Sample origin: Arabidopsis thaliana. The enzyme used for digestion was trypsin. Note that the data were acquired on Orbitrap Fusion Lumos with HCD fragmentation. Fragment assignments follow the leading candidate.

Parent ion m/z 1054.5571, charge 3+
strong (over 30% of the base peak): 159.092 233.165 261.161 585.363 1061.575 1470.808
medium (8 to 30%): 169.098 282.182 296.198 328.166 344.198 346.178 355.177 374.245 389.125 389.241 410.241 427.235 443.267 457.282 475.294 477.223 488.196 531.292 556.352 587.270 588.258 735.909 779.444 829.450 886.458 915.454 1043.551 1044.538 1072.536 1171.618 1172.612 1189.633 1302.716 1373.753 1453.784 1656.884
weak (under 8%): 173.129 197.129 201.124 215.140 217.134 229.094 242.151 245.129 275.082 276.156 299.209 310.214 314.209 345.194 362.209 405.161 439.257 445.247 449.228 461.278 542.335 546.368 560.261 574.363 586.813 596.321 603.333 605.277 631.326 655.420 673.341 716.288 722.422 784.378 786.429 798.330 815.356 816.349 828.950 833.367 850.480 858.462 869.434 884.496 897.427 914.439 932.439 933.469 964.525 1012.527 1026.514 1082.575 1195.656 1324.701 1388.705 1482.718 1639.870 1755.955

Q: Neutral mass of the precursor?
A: Taking the proton mass 1.00728 off the m/z and then multiplying by 3 gives 3160.649 Da.

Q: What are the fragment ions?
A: y(2) +EK (276.156), y(3) +L (389.241), y(5) +PV (585.363), y(6) +H (722.422), y(7) +G (779.444), y(8) +A (850.480), y(9) +N (964.525), y(10) +P (1061.575), y(10)²⁺ (531.292), y(11) +Q (1189.633), y(12) +I (1302.716), y(13) +A (1373.753), y(14) +P (1470.808), y(14)²⁺ (735.909), y(15) +W (1656.884), y(15)²⁺ (828.950), y(16) +V (1755.955), b(2) +LF (261.161), b(3) +L (374.245), b(4) +T (475.294), b(5) +V (574.363), y(11)-H2O (1171.618), y(11)-NH3 (1172.612), y(11)-NH3²⁺ (586.813), y(14)-NH3 (1453.784), y(15)-NH3 (1639.870), b(4)-H2O (457.282), b(5)-H2O (556.352), b(6)-H2O (655.420), b(8)-NH3 (884.496), b(12)-H2O (1388.705), a(2) (233.165), a(5) (546.368), int PA (169.098), int TV-CO (173.129), int PV (197.129), int TV (201.124), int LT (215.140), int PF-CO (217.134), int NN (229.094), int IQ (242.151), int PF (245.129), int NC[Carbamidomethyl] (275.082), int PAI (282.182), int LTV-H2O (296.198), int PVL (310.214), int LTV (314.209), int PFT-H2O (328.166), int FLT-H2O (344.198), int PFT (346.178), int WPA (355.177), int FLT (362.209), int NNC[Carbamidomethyl] (389.125), int C[Carbamidomethyl]PF (405.161), int PAIQ (410.241), int PVLE (439.257), int PFTV (445.247), int FLTV (461.278), int PNAGH (477.223), int VNNC[Carbamidomethyl] (488.196), int PFTVW (631.326), immonium W (159.092), y(15)²⁺ iso1 (829.450)

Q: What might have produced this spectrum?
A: LFLTVVNNC[Carbamidomethyl]PFTVWPAIQPNAGHPVLEK
Probability correct: 99%

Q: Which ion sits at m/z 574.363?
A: At m/z 574.363: b(5), corresponding to the first 5 residues (LFLTV), charge 1+.

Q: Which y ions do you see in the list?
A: y2, y3, y5, y6, y7, y8, y9, y10, y11, y12, y13, y14, y15 and y16.

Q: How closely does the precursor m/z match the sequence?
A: The expected m/z is 1054.5583, making the error -1.2 ppm.